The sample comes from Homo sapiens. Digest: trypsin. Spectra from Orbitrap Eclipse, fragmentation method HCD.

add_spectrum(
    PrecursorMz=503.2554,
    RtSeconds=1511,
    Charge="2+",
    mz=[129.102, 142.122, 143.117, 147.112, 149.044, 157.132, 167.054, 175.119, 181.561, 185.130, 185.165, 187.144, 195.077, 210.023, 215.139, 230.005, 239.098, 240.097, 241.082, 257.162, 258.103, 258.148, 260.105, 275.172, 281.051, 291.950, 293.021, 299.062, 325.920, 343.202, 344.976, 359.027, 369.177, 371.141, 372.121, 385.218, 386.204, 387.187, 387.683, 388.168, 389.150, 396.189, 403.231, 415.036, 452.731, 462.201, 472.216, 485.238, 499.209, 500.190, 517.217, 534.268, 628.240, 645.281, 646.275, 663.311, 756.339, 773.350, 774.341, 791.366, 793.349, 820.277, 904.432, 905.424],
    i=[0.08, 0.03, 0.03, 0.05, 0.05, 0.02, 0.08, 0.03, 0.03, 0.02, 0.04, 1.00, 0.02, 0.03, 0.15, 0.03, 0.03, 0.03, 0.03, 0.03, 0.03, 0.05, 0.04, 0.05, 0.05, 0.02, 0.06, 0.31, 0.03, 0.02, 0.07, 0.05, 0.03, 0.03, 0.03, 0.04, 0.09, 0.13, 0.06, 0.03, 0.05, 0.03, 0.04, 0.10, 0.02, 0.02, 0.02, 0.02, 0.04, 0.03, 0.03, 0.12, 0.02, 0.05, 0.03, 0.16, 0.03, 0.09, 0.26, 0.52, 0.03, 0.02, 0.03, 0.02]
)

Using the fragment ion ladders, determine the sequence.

At charge 2+, a precursor m/z of 503.2554 gives a neutral mass of 1004.496 Da.

From the C-terminus, the y series, with water plus one proton (19.018) as its origin:
y1 147.112: +128.094 = K
y2 275.172: +128.060 = Q
y3 403.231: +128.059 = Q
y4 534.268: +131.037 = M
y5 663.311: +129.043 = E
y6 791.366: +128.055 = Q
Delta (MH+ - last y): 214.14 = a gap consistent with L/I + T

For the b series, read from the N-terminus and start from a proton (1.007):
b2 215.139: +214.132 = a gap consistent with L/I + T
b3 343.202: +128.063 = Q

Putting the steps together: (214.132 Da)QEMQQK. This is not a full sequence.

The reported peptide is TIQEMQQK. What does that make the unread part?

214.132: TI, 214.132 by calculation
Whole peptide: calculated 1004.496 Da, measured 1004.496.

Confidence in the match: secure
Assignments: 147.11: y1; 275.17: y2; 403.23: y3; 534.27: y4; 663.31: y5; 791.37: y6; 396.19: y6++; 452.73: y7++; 215.14: b2; 343.20: b3; 129.10: y1-H2O; 257.16: y2-H2O; 258.15: y2-NH3; 385.22: y3-H2O; 386.20: y3-NH3; 646.28: y5-NH3; 773.35: y6-H2O; 774.34: y6-NH3; 387.19: y6-H2O++; 387.68: y6-NH3++; 187.14: a2; 260.11: int. MQ; 389.15: int. QEM